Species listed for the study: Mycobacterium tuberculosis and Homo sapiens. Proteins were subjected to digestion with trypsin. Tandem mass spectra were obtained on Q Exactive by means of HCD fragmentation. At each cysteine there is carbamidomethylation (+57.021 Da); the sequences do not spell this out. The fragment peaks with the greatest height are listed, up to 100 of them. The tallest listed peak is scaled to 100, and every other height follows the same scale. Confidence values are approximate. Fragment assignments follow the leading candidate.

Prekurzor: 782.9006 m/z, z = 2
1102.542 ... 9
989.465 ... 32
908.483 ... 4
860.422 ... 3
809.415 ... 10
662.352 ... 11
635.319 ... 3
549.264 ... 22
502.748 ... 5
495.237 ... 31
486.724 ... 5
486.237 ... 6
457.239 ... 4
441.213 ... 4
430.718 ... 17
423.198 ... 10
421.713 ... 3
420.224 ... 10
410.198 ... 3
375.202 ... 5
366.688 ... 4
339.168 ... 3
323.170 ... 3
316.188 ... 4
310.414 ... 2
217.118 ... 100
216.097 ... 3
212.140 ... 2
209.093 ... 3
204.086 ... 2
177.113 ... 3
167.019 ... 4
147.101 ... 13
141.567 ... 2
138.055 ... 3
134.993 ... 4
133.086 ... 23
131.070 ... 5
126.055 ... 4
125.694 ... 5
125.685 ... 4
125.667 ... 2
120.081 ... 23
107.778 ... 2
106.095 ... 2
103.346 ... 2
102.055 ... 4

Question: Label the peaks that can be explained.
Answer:
y2+: 217.118
y3+: 316.188
b4+: 441.213
b6+: 635.319
b8+: 860.422
b9+: 989.465
b10+: 1102.542
y1-H2O+: 102.055
b2-NH3+: 209.093
b4-H2O+: 423.198
SQ internal: 216.097
QPP internal: 323.170
QPPP internal: 420.224
PPPQE internal: 549.264
PPPQEI internal: 662.352
immonium F: 120.081

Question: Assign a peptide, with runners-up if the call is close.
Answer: QPSQPPPQEIFVPT (prob. 98%)

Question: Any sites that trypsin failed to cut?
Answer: There are none.

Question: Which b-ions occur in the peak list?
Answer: b4, b6, b8, b9 and b10.

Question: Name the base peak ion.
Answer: The annotation at m/z 217.118 is y2+, which stands for the last 2 residues (PT), charge 1+.

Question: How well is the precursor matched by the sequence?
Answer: With a calculated m/z of 782.9039, the error comes to -4.3 ppm.